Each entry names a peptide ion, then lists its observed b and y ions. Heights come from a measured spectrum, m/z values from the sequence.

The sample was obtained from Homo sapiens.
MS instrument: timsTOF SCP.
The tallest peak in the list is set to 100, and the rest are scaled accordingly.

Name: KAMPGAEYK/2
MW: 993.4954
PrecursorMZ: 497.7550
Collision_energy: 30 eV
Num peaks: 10
310.176 84 y(2)
331.180 71 b(3)
485.254 46 b(5)
510.256 87 y(4)
567.277 80 y(5)
664.330 62 y(6)
685.334 73 b(7)
795.371 100 y(7)
848.397 33 b(8)
866.408 52 y(8)

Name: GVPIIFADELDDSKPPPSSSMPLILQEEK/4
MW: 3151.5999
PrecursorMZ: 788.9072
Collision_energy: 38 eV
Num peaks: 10
367.234 75 b(4)
405.198 15 y(3)
480.318 63 b(5)
485.284 100 y(8)++
533.257 79 y(4)
646.341 58 y(5)
759.425 7 y(6)
826.932 58 y(15)++
969.562 45 y(8)
1170.586 52 y(21)++

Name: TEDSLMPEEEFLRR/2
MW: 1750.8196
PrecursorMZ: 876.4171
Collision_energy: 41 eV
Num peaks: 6
346.124 77 b(3)
433.157 100 b(4)
546.241 79 b(5)
591.373 82 y(4)
720.415 81 y(5)
1075.553 43 y(8)

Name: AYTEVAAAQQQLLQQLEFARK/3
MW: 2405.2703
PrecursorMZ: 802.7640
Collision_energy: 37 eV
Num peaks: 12
336.155 72 b(3)
510.285 90 y(8)++
521.319 54 y(4)
564.266 61 b(5)
706.341 69 b(7)
763.446 39 y(6)
815.457 77 y(13)++
850.976 95 y(14)++
886.494 63 y(15)++
922.013 93 y(16)++
971.547 100 y(17)++
1036.068 53 y(18)++

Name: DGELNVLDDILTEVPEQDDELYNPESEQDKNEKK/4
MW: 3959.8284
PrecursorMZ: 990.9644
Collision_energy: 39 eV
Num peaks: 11
302.098 71 b(3)
518.293 42 y(4)
529.225 99 b(5)
628.294 100 b(6)
741.378 64 b(7)
861.421 35 y(14)++
1084.516 41 b(10)
1218.046 36 y(20)++
1267.580 87 y(21)++
1332.101 65 y(22)++
1623.811 8 b(15)

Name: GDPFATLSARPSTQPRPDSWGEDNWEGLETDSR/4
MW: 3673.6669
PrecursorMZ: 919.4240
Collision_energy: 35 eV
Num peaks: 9
478.226 57 y(4)
488.214 47 b(5)
589.262 69 b(6)
607.268 72 y(5)
720.352 43 y(6)
725.808 100 y(12)++
777.374 10 y(7)
789.378 61 b(8)
996.914 58 y(17)++

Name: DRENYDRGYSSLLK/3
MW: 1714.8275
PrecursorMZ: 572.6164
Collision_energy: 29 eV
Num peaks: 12
475.210 66 b(7)++
515.221 15 b(4)
601.314 35 y(10)++
628.768 46 b(10)++
658.336 26 y(11)++
672.284 49 b(11)++
678.284 21 b(5)
710.408 27 y(6)
728.826 54 b(12)++
785.368 100 b(13)++
793.311 23 b(6)
1006.434 35 b(8)

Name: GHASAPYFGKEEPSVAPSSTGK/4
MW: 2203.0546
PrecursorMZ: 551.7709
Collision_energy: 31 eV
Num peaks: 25
266.125 52 b(3)
288.653 67 y(6)++
305.182 23 y(3)
324.172 48 y(7)++
353.157 29 b(4)
392.214 31 y(4)
424.194 34 b(5)
479.246 100 y(5)
521.247 27 b(6)
573.272 41 b(11)++
576.299 91 y(6)
637.794 15 b(12)++
647.336 46 y(7)
684.310 32 b(7)
687.349 12 y(14)++
729.836 48 b(14)++
746.404 16 y(8)
760.883 29 y(15)++
779.370 30 b(15)++
831.378 15 b(8)
833.436 6 y(9)
888.400 13 b(9)
930.489 20 y(10)
1059.532 19 y(11)
1188.574 19 y(12)

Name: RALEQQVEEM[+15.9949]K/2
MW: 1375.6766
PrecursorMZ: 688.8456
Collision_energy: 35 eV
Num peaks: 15
294.148 63 y(2)
341.230 39 b(3)
423.191 84 y(3)
470.272 54 b(4)
552.233 100 y(4)
598.331 28 b(5)
651.302 50 y(5)
726.389 58 b(6)
779.360 42 y(6)
825.458 22 b(7)
907.419 34 y(7)
954.500 51 b(8)
1036.462 42 y(8)
1083.543 36 b(9)
1230.578 71 b(10)

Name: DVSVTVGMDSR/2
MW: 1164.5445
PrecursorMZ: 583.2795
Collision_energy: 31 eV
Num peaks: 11
215.103 68 b(2)
262.151 77 y(2)
377.178 99 y(3)
401.203 59 b(4)
502.251 78 b(5)
508.218 37 y(4)
565.240 59 y(5)
664.308 100 y(6)
765.356 93 y(7)
864.424 50 y(8)
951.456 80 y(9)